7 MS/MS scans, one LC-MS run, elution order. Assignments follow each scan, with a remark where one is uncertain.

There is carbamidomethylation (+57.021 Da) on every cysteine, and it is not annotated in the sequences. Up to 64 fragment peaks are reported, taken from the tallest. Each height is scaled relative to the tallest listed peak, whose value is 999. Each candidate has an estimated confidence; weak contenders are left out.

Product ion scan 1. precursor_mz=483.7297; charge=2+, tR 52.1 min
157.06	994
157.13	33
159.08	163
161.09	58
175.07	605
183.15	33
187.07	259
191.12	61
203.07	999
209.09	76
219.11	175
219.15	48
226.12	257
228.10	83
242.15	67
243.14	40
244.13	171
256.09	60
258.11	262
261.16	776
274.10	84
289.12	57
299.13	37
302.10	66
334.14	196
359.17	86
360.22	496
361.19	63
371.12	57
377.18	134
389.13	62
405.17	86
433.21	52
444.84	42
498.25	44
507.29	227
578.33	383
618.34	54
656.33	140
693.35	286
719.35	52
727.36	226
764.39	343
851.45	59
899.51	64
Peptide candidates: {"SDADAFVNK": "99%"}
Molecular formula: C41H63N11O16 | Intensity explained: 69% | Neutral mass: 965.445 Da
Identified fragments: {"261.16": "y(2)", "360.22": "y(3)", "507.29": "y(4)", "578.33": "y(5)", "693.35": "y(6)", "764.39": "y(7)", "203.07": "b(2)", "274.10": "b(3)", "389.13": "b(4)", "243.14": "y(2)-H2O", "244.13": "y(2)-NH3", "256.09": "b(3)-H2O", "371.12": "b(4)-H2O", "175.07": "a(2)", "159.08": "internal DA-CO", "187.07": "internal DA", "191.12": "internal AF-CO", "219.11": "internal AF", "258.11": "internal ADA", "302.10": "internal DAD", "334.14": "internal DAF", "361.19": "internal FVN", "405.17": "internal ADAF", "433.21": "internal DAFV"}

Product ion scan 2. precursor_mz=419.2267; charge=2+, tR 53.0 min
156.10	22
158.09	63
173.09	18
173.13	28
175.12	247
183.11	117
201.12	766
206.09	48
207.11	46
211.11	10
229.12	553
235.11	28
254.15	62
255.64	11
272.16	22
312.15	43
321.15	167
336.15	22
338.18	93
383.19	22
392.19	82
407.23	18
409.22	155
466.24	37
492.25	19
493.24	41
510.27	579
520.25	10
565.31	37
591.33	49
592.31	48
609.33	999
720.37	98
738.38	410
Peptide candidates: {"VEVTAYR": "98%"}
Molecular formula: C37H60N10O12 | Intensity explained: 92% | Neutral mass: 836.439 Da
Identified fragments: {"175.12": "y(1)", "338.18": "y(2)", "409.22": "y(3)", "510.27": "y(4)", "255.64": "y(4)^2+", "609.33": "y(5)", "738.38": "y(6)", "229.12": "b(2)", "158.09": "y(1)-NH3", "321.15": "y(2)-NH3", "392.19": "y(3)-NH3", "492.25": "y(4)-H2O", "493.24": "y(4)-NH3", "591.33": "y(5)-H2O", "592.31": "y(5)-NH3", "720.37": "y(6)-H2O", "211.11": "b(2)-H2O", "201.12": "a(2)", "173.09": "internal TA", "207.11": "internal AY-CO", "235.11": "internal AY", "254.15": "internal VTA-H2O", "272.16": "internal VTA", "336.15": "internal TAY"}

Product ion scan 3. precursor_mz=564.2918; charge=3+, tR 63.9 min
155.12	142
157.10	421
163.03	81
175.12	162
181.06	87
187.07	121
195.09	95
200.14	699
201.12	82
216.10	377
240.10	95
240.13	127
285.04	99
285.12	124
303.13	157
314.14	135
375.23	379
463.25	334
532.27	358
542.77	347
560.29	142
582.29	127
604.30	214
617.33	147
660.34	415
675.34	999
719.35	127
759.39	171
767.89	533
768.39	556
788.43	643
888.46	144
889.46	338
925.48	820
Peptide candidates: {"GVSQSLGHHIANDTVR": "99%"}
Molecular formula: C70H115N25O24 | Intensity explained: 66% | Neutral mass: 1689.854 Da
Identified fragments: {"175.12": "y(1)", "375.23": "y(3)", "604.30": "y(5)", "675.34": "y(6)", "788.43": "y(7)", "925.48": "y(8)", "463.25": "y(8)^2+", "560.29": "y(10)^2+", "660.34": "y(12)^2+", "767.89": "y(14)^2+", "157.10": "b(2)", "195.09": "internal GH", "201.12": "internal SL", "216.10": "internal SQ", "285.12": "internal SQS-H2O", "303.13": "internal SQS", "768.39": "y(14)^2+ M+1"}

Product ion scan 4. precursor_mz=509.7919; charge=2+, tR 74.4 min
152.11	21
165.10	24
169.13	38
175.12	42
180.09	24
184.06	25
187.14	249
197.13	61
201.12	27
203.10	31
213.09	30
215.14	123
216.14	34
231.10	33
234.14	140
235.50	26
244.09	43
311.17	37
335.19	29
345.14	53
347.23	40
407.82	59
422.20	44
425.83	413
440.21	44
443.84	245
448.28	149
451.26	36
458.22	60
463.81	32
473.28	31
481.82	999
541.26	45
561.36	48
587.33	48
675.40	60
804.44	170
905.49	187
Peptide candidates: {"ITENITISK": "99%"}
Molecular formula: C44H79N11O16 | Intensity explained: 37% | Neutral mass: 1017.569 Da
Identified fragments: {"234.14": "y(2)", "347.23": "y(3)", "448.28": "y(4)", "561.36": "y(5)", "675.40": "y(6)", "804.44": "y(7)", "905.49": "y(8)", "215.14": "b(2)", "458.22": "b(4)", "216.14": "y(2)-H2O", "197.13": "b(2)-H2O", "440.21": "b(4)-H2O", "187.14": "a(2)", "345.14": "internal TEN"}

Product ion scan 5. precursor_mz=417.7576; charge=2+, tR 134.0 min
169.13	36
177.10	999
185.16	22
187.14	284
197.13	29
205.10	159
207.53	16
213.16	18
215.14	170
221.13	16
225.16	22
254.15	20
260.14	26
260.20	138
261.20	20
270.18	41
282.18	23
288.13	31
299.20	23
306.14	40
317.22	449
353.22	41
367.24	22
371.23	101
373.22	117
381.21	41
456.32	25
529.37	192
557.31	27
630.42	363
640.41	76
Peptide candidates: {"GFTLVGLK": "45%", "something else": "55%"}
Neutral mass: 833.501 Da
Identified fragments: {"260.20": "y(2)", "317.22": "y(3)", "529.37": "y(5)", "630.42": "y(6)", "205.10": "b(2)", "306.14": "b(3)", "299.20": "y(3)-H2O", "288.13": "b(3)-H2O", "557.31": "b(6)-H2O", "177.10": "a(2)", "185.16": "internal LV-CO", "187.14": "internal TL-CO", "197.13": "internal TL-H2O", "213.16": "internal LV", "215.14": "internal TL", "270.18": "internal LVG", "371.23": "internal TLVG"}

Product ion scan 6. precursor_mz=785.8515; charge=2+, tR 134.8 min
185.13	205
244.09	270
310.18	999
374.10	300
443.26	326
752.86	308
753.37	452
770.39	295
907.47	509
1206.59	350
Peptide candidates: {"QDM[Oxidation]SWHLEAFYK": "45%", "QDM[Oxidation]SWHIEAFYK": "45%", "something else": "10%"}
Mass alone cannot separate the I and L versions.
Neutral mass: 1569.688 Da
Identified fragments, assuming the first: {"310.18": "y(2)", "770.39": "y(6)", "907.47": "y(7)", "244.09": "b(2)", "374.10": "b(3)-NH3"}

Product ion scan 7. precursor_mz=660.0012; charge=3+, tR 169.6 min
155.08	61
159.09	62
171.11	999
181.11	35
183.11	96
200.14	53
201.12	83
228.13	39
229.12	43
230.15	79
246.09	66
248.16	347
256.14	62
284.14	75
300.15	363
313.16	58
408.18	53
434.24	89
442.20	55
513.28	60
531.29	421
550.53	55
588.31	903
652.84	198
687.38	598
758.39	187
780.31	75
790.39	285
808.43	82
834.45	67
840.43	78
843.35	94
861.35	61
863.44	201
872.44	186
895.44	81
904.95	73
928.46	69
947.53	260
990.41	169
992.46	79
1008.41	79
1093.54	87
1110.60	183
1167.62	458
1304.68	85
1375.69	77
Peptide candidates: {"GLEVGM[Oxidation]AHGYFIVGPWTK": "99%"}
Molecular formula: C93H136N22O24S | Intensity explained: 76% | Neutral mass: 1976.982 Da
Identified fragments: {"248.16": "y(2)", "434.24": "y(3)", "531.29": "y(4)", "588.31": "y(5)", "687.38": "y(6)", "947.53": "y(8)", "1110.60": "y(9)", "1167.62": "y(10)", "1304.68": "y(11)", "652.84": "y(11)^2+", "790.39": "y(14)^2+", "171.11": "b(2)", "300.15": "b(3)", "230.15": "y(2)-H2O", "513.28": "y(4)-H2O", "758.39": "y(14)-CH4SO^2+", "895.44": "y(16)-H2O^2+", "155.08": "internal GP", "201.12": "internal EV-CO", "229.12": "internal EV", "256.14": "internal PW-CO", "284.14": "internal PW", "442.20": "internal GPWT", "159.09": "immonium W"}

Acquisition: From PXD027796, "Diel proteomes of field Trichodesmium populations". Field populations of the nitrogen-fixing cyanobacterium Trichodesmium were sampled over a diel cycle in the subtropical Atlantic to follow day-night oscillations of the proteome. Colonies were collected in biological triplicate at several time points, and the study asks how photosynthesis and nitrogen fixation can occur together during the day. Experimental condition: organism: Trichodesmium; material: colonies of mixed morphology; setting: open ocean surface, subtropical Atlantic; extract: SDS protein extract, tryptic digest. For digestion, trypsin was used. These spectra were measured on Q Exactive HF.